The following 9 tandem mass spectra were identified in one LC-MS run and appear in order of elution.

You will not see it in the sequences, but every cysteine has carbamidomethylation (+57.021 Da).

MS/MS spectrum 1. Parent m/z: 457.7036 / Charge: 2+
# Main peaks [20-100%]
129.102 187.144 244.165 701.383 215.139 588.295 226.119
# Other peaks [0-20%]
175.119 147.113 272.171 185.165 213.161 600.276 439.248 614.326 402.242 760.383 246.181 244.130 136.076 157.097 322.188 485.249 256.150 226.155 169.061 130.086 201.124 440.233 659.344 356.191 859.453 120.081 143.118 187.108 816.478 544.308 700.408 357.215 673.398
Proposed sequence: EGQDYFR
Certainty: 0.90
Competing matches: -
PTMs: none
Backbone bonds with an ion: 4 of 6
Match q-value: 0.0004
Peak labels:
m/z 175.119: y1
m/z 600.276: y4
m/z 136.076: imm(Y)
m/z 322.188: y2
m/z 485.249: y3
m/z 169.061: b2-H2O
m/z 120.081: imm(F)

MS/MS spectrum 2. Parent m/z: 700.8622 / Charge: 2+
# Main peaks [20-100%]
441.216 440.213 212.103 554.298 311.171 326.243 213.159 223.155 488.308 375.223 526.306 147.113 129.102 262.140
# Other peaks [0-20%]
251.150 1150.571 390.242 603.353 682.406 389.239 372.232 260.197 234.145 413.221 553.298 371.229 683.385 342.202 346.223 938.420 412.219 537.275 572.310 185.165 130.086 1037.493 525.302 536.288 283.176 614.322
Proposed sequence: HILVAFDGSENAK
Certainty: 0.90
Competing matches: -
PTMs: none
Backbone bonds with an ion: 4 of 12
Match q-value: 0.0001
Peak labels:
m/z 223.155: a2
m/z 147.113: y1
m/z 129.102: y1-H2O
m/z 251.150: b2
m/z 1150.571: y11
m/z 346.223: b3-H2O
m/z 938.420: y9
m/z 130.086: y1-NH3
m/z 1037.493: y10

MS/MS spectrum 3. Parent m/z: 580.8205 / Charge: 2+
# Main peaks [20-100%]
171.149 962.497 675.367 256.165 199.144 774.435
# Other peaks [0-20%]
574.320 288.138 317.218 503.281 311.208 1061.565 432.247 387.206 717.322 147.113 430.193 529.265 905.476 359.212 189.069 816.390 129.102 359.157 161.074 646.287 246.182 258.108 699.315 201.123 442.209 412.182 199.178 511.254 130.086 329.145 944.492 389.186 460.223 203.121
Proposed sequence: VVGMVTAADAVK
Certainty: 0.99
Competing matches: -
PTMs: none
Backbone bonds with an ion: 11 of 11
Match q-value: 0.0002
Peak labels:
m/z 171.149: a2
m/z 962.497: y10
m/z 675.367: y7
m/z 256.165: b3
m/z 199.144: b2
m/z 774.435: y8
m/z 574.320: y6
m/z 288.138: VGM internal
m/z 317.218: y3
m/z 503.281: y5
m/z 1061.565: y11
m/z 432.247: y4
m/z 387.206: b4
m/z 147.113: y1
m/z 905.476: y9
m/z 359.212: a4
m/z 189.069: GM internal
m/z 129.102: y1-H2O
m/z 359.157: TAAD internal
m/z 161.074: GM-CO internal
m/z 246.182: y2
m/z 258.108: AAD internal
m/z 201.123: VT internal
m/z 130.086: y1-NH3
m/z 329.145: AADA internal
m/z 944.492: y10-H2O
m/z 389.186: GMVT internal

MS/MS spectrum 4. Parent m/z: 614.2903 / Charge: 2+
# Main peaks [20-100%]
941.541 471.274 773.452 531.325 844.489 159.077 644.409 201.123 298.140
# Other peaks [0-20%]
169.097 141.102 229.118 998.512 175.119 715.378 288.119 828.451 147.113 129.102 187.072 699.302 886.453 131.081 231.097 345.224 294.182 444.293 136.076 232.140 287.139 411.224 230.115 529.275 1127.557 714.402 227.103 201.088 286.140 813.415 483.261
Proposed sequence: M[+15.9949]DHLWAPWR
Certainty: 0.90
Competing matches: -
PTMs: oxidation on M1
Backbone bonds with an ion: 5 of 8
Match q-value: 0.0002
Peak labels:
m/z 175.119: y1
m/z 715.378: y5
m/z 828.451: y6
m/z 699.302: b5
m/z 483.261: y7(2+)
Probable second peptide in the scan: TGEPAEISVLGR (2+, m/z 614.83): b2 159.077, y2 232.140, b3 288.119, y3 345.224, y4 444.293, y5 531.325, y6 644.409, y7 773.452, y8 844.489, y9 941.541

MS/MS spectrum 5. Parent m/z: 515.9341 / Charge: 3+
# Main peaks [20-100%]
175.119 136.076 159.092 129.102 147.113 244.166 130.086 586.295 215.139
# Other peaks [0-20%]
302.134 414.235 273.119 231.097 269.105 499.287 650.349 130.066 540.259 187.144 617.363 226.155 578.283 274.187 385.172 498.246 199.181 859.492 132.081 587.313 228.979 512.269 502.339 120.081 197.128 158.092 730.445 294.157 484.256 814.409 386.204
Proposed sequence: MHTGIIGWGSYVPK
Certainty: 0.90
Competing matches: -
PTMs: none
Backbone bonds with an ion: 5 of 13
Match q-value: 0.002
Peak labels:
m/z 136.076: imm(Y)
m/z 159.092: imm(W)
m/z 129.102: y1-H2O
m/z 147.113: y1
m/z 244.166: y2
m/z 130.086: y1-NH3
m/z 269.105: b2
m/z 650.349: y6
m/z 540.259: b5
m/z 226.155: y2-H2O

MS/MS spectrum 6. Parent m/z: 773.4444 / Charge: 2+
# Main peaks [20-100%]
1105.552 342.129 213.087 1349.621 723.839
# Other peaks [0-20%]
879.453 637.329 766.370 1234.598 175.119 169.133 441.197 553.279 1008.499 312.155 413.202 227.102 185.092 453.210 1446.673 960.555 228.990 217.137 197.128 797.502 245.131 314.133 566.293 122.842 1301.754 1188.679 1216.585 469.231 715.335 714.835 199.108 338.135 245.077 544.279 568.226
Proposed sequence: LMLDLYANIRPVK
Certainty: 0.90
Competing matches: -
PTMs: none
Backbone bonds with an ion: 4 of 12
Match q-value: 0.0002
Peak labels:
m/z 960.555: y8
m/z 217.137: a2
m/z 797.502: y7
m/z 245.131: b2
m/z 1301.754: y11
m/z 1188.679: y10
Probable second peptide in the scan: VPDEPELEALYDR (2+, m/z 773.37): y1 175.119, b2 197.128, b3 312.155, b4 441.197, y3 453.210, y4 566.293, y5 637.329, y6 766.370, y7 879.453, y8 1008.499, y9 1105.552, y10 1234.598, y11 1349.621, y12 1446.673

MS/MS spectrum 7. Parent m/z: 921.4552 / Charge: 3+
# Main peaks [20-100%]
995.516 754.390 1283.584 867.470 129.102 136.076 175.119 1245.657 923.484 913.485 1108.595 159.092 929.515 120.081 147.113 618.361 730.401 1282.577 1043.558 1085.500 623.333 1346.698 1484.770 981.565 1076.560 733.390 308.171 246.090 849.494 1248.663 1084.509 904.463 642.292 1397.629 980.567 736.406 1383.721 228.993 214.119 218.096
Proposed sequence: HGIPSYVILLTDGNPTDDTNVETYK
Certainty: 0.90
Competing matches: -
PTMs: none
Backbone bonds with an ion: 6 of 24
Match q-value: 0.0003
Peak labels:
m/z 754.390: b7
m/z 867.470: b8
m/z 129.102: y1-H2O
m/z 136.076: imm(Y)
m/z 147.113: y1
m/z 1282.577: y11
m/z 308.171: b3
m/z 980.567: b9

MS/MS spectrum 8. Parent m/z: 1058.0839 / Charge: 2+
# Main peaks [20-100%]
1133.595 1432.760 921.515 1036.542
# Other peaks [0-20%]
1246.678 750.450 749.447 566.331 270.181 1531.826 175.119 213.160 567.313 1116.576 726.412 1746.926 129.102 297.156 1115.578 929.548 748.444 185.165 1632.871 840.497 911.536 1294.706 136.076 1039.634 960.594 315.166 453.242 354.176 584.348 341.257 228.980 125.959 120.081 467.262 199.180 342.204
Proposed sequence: VLGVNTVWLPDGSVQYVIR
Certainty: 0.99
Competing matches: -
PTMs: none
Backbone bonds with an ion: 11 of 18
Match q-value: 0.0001
Peak labels:
m/z 1133.595: y10
m/z 1432.760: y12
m/z 921.515: y8
m/z 1036.542: y9
m/z 1246.678: y11
m/z 566.331: b6-H2O
m/z 270.181: b3
m/z 1531.826: y13
m/z 175.119: y1
m/z 213.160: b2
m/z 567.313: b6-NH3
m/z 1116.576: y10-NH3
m/z 1746.926: y15
m/z 297.156: VNT-H2O internal
m/z 1115.578: y10-H2O
m/z 185.165: a2
m/z 1632.871: y14
m/z 136.076: imm(Y)
m/z 315.166: VNT internal

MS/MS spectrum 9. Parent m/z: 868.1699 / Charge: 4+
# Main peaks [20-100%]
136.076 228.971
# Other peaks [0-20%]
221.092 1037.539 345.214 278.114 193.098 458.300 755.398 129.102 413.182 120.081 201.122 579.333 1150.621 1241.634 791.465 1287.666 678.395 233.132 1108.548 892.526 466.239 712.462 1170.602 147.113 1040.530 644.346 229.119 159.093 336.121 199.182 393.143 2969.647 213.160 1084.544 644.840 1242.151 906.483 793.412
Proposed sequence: YGGYDIEDLVEHTSFEEVVHLMLYGDLPTK
Certainty: 0.90
Competing matches: -
PTMs: none
Backbone bonds with an ion: 11 of 29
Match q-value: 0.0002
Peak labels:
m/z 136.076: imm(Y)
m/z 221.092: b2
m/z 1037.539: y9
m/z 345.214: y3
m/z 278.114: b3
m/z 193.098: a2
m/z 458.300: y4
m/z 129.102: y1-H2O
m/z 120.081: imm(F)
m/z 201.122: DI-CO internal
m/z 1150.621: y10
m/z 1287.666: y11
m/z 1108.548: y19(2+)
m/z 147.113: y1
m/z 644.346: y11(2+)
m/z 229.119: DI internal
m/z 336.121: GYD internal
m/z 393.143: GGYD internal
m/z 213.160: LV internal
m/z 906.483: y8
m/z 793.412: y7

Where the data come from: For digestion, trypsin was used. Acquisition: HCD on Orbitrap Exploris 480.